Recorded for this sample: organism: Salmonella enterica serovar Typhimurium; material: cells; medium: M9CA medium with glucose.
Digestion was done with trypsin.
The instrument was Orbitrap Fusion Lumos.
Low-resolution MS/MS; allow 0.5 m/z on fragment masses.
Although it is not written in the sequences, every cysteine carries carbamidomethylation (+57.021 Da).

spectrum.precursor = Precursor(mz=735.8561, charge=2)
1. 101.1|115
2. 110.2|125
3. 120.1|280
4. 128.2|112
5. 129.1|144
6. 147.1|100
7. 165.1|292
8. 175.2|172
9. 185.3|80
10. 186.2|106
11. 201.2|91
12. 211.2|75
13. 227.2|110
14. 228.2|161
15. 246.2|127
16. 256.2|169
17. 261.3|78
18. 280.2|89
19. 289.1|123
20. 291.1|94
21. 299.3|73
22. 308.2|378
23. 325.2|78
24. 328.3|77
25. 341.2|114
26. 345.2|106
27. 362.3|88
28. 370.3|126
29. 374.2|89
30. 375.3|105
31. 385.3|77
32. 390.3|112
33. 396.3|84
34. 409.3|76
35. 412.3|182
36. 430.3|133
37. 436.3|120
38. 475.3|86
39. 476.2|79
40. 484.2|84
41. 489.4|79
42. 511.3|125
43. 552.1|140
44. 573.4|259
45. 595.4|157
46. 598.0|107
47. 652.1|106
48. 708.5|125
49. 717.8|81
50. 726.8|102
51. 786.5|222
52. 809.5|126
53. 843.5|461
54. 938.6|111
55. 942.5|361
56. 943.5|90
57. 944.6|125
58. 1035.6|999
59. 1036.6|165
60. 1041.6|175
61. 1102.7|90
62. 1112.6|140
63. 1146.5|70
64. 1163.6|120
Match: FCQPETLSVYAR (0.99)
Mods: only the fixed ones | Formula: C65H99N17O20S | Intensity explained: 33% | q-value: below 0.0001 | Precursor neutral mass: 1469.698 Da | Residues whose order the peaks leave open: F1-C2, S8-V9
Peak assignments: y9 (1035.6); b2 (308.2); y1 (175.2); y9 isotope (1036.6); y2-H2O (228.2); y5 (595.4); y2 (246.2); y7 (809.5); y6 (708.5); b3 (436.3); y10 (1163.6); y8 (938.6); prec-H2O²⁺ (726.8); a2 (280.2); y3 (409.3); y10-NH3 (1146.5)